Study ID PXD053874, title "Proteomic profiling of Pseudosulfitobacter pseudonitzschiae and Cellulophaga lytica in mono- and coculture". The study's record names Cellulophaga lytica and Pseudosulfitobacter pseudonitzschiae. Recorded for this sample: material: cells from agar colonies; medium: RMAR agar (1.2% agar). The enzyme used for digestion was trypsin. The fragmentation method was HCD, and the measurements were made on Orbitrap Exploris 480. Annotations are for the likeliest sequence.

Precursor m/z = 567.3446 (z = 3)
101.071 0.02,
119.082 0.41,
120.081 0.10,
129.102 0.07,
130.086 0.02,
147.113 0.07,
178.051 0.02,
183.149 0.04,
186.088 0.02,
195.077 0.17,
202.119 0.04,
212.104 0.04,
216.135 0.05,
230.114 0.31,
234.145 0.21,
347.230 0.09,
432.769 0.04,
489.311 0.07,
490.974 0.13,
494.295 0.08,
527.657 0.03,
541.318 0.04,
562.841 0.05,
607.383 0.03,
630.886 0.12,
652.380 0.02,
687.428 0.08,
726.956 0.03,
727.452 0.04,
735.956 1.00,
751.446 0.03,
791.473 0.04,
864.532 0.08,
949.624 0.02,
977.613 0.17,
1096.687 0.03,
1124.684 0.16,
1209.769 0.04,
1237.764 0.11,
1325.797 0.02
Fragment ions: imm(Q) at 101.071, imm(F) at 120.081, y1-H2O at 129.102, y1-NH3 at 130.086, y1 at 147.113, a2 at 202.119, b2-H2O at 212.104, y2-H2O at 216.135, b2 at 230.114, y2 at 234.145, y3 at 347.230, y13(3+) at 490.974, y4 at 494.295, y5 at 607.383, y11(2+) at 630.886, PLAVRD internal at 652.380, y12(2+) at 687.428, y13-H2O(2+) at 726.956, y13-H2O(2+) iso1 at 727.452, y13(2+) at 735.956, y14-NH3(2+) at 791.473
Assignment: TQPLAVRDVLLFLSK [confident]
Bond coverage: 8 of 14
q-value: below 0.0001
Protein's organism: Cellulophaga lytica
Precursor neutral mass: 1699.012 Da
Order not fixed by the main ion series: T1-Q2, A5-L10